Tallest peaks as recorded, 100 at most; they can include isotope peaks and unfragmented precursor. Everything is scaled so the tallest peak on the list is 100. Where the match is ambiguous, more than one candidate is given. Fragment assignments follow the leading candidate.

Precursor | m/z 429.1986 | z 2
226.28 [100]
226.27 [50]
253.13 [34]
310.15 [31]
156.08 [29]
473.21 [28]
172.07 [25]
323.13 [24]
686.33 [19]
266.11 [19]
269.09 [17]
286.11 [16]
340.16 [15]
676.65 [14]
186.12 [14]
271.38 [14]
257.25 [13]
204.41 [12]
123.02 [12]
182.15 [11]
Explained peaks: 156.08 y1 +H, 253.13 y2 +P, 310.15 y3 +G, 473.21 y4 +Y, 686.33 y6 +NV, 172.07 b2 +GN, 286.11 b3 +N, 269.09 b3-NH3
Proposed peptide: GNNVYGPH
Assignment confidence: 0.99
Modifications: none
Chemical formula: C37H52N12O12
Calculated mass: 856.3828 Da
Error: -0.1 ppm
Matched intensity: 40%
Backbone bonds with an ion: 6 of 7
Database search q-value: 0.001
Protein: NAD(P)-binding domain-containing protein (CHLRE_02g083800v5, A0A2K3E0N9)
Protein positions: 197-204
Taxon: Chlamydomonas reinhardtii
Peptide ends: one end was not made by the enzyme
Order not fixed by the main ion series: G1-N2

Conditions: The study covers Synechocystis sp. PCC 6803 and Chlamydomonas reinhardtii. Digitonin lysis, anti-VIPP1 (Protein A Dynabeads) or anti-FLAG M2 immunoprecipitation, SDS-PAGE, in-gel reduction, alkylation and trypsin digestion; nano-LC C18 with Orbitrap Exploris 480 FAIMS DDA or Orbitrap Astral DIA. Conditions of this sample: extract: co-immunoprecipitation eluate, in-gel trypsin digest. The proteins had been digested by trypsin. Note that fragmentation was by HCD.